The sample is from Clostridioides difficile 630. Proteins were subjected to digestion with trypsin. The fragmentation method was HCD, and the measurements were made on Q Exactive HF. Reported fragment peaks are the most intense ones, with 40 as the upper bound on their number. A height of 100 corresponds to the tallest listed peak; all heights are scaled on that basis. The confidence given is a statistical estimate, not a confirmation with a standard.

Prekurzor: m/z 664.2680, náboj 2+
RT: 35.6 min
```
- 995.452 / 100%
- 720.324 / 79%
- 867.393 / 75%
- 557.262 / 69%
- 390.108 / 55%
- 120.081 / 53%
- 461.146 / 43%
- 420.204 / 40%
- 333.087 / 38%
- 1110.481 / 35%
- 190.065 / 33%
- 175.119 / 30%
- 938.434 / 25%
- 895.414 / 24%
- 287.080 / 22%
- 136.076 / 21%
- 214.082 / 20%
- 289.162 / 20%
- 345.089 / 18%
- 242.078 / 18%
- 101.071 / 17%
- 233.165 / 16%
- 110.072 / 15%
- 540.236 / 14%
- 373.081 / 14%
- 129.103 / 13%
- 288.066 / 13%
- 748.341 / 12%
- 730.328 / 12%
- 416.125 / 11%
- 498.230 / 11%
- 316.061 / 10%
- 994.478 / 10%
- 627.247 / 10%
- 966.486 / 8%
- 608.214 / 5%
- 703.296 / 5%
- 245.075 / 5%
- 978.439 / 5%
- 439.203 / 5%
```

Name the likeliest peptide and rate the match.
(cam)-C(cam)DGAFYHMNR
ID confidence: 90%

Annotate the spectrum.
mz,ion
995.452,y8+
720.324,y5+
867.393,y6+
557.262,y4+
390.108,b3+
120.081,immonium F
461.146,b4+
420.204,y3+
333.087,b2+
1110.481,y9+
190.065,a1+
175.119,y1+
938.434,y7+
136.076,immonium Y
289.162,y2+
110.072,immonium H
540.236,y4-NH3+
498.230,y8++
608.214,b5+
703.296,y5-NH3+

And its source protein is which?
(R)-2-hydroxyisocaproyl-CoA dehydratase alpha subunit (hadB, Q5U924), residues 335 to 344 (other genes whose proteins hold it: 1).

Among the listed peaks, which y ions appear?
y1, y2, y3, y4, y5, y6, y7, y8 and y9.

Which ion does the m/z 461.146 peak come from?
The peak at m/z 461.146 is b4+: the first 4 residues (CDGA), charge 1+.

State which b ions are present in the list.
b2, b3, b4 and b5.